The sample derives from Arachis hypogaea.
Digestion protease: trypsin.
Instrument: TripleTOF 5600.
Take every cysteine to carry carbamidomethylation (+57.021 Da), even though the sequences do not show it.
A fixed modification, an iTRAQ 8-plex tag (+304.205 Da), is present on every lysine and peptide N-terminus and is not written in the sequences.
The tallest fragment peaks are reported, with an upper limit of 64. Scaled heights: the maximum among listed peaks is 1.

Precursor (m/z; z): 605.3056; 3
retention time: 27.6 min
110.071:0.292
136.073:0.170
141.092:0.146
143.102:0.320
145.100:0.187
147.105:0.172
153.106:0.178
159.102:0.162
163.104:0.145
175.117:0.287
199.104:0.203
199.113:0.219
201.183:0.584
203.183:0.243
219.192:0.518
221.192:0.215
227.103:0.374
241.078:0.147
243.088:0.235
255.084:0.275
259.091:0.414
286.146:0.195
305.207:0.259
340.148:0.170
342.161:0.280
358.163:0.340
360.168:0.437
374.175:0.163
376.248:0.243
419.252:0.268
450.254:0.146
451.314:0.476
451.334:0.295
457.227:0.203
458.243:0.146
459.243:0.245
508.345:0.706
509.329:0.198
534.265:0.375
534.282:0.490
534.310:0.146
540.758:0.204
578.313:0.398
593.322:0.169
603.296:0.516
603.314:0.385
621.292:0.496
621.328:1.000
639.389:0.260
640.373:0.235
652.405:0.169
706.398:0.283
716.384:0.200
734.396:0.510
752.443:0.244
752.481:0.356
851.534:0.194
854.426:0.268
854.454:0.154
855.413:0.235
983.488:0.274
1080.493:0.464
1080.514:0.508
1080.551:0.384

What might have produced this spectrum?
* NDSIPEFEQFQR (prob. 0.99)

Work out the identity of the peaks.
175.117	y1
450.254	y3
578.313	y4
854.426	y6
1080.514	y8
540.758	y8^2
419.252	b1
534.282	b2
734.396	b4
286.146	y2-NH3
603.296	b3-H2O
716.384	b4-H2O
593.322	a3

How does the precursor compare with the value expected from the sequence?
Taking 605.3056 as the calculated m/z, the error equals 0.0 ppm.

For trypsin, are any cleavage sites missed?
There are none.

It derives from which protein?
Uncharacterized protein (Ahy_A01g004463, A0A445EW65), residues 60 to 71 (other genes whose proteins hold it: 1).